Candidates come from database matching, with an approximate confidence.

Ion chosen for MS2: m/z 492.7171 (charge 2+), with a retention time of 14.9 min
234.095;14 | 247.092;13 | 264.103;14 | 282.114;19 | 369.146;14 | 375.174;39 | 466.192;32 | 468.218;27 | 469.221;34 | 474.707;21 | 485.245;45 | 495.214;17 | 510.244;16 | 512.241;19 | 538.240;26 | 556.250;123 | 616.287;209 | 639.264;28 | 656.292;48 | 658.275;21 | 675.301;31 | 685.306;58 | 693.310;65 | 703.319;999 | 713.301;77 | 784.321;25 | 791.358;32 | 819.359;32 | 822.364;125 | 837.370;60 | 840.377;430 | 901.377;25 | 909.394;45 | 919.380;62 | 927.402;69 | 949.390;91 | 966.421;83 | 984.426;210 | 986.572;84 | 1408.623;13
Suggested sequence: GSHSMRYF (0.99)
Monoisotopic mass: 983.4283 Da
Matched intensity: 73%
Measured neutral mass: 983.420 Da
Matched peaks: b3-18 (264.10), b3 (282.11), b4 (369.15), internal-SMR (375.17), y3-17 (468.22), y3 (485.25), internal-HSMR (512.24), internal-SMRY (538.24), y4 (616.29), b6-17 (639.26), b6 (656.29), y5-18 (685.31), y5 (703.32), a7 (791.36), b7 (819.36), y6-18 (822.36), y6 (840.38), y7-18 (909.39), y7 (927.40), prec (984.43)

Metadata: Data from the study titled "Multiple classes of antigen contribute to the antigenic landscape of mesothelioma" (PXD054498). The material is from Homo sapiens. Sample conditions: material: pleural effusion cells; clinical group: epithelioid malignant pleural mesothelioma; extract: HLA class I peptides (W6/32 immunoprecipitation). Proteolytic digestion was not part of the sample preparation. Instrument of acquisition: Bruker Daltonics timsTOF series.